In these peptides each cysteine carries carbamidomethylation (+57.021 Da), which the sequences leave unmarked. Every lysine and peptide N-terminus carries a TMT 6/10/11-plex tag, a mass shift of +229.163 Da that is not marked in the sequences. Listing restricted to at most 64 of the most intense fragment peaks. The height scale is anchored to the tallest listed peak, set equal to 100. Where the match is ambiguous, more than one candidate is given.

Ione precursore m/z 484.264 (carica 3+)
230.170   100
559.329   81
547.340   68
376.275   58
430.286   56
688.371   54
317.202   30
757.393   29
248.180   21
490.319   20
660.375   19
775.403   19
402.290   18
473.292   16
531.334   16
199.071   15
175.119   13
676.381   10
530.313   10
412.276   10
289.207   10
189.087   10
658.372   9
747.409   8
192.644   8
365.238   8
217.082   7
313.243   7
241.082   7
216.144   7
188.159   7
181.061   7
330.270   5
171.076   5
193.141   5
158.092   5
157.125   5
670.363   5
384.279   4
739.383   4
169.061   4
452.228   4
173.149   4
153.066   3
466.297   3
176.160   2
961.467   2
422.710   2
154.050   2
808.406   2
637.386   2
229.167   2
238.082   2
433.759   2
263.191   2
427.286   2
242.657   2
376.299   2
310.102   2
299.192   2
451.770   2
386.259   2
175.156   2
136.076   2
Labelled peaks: 376.28 [y1 +K], 490.32 [y2 +N], 547.34 [y3 +G], 676.38 [y4 +E], 317.20 [b1 +S], 430.29 [b2 +L], 559.33 [b3 +E], 688.37 [b4 +E], 775.40 [b5 +S], 961.47 [b7 +EG], 473.29 [y2-NH3], 530.31 [y3-NH3], 658.37 [y4-H2O], 412.28 [b2-H2O], 670.36 [b4-H2O], 757.39 [b5-H2O], 289.21 [a1], 402.29 [a2], 531.33 [a3], 660.38 [a4], 747.41 [a5], 189.09 [internal ES-CO], 199.07 [internal ES-H2O], 217.08 [internal ES], 230.17 [whole tag]
First choice: SLEESEGNK (firm)
Molecular formula: C55[13C]8H105N13[15N]2O23
Intensity explained: 79%
Cleavages seen: 8 of 8
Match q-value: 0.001
Termini: one end was not made by the enzyme

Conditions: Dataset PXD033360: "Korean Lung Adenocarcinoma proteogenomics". The sample was taken from Homo sapiens. Proteolysis was carried out with trypsin. Instrument: Q Exactive (fragmentation by HCD).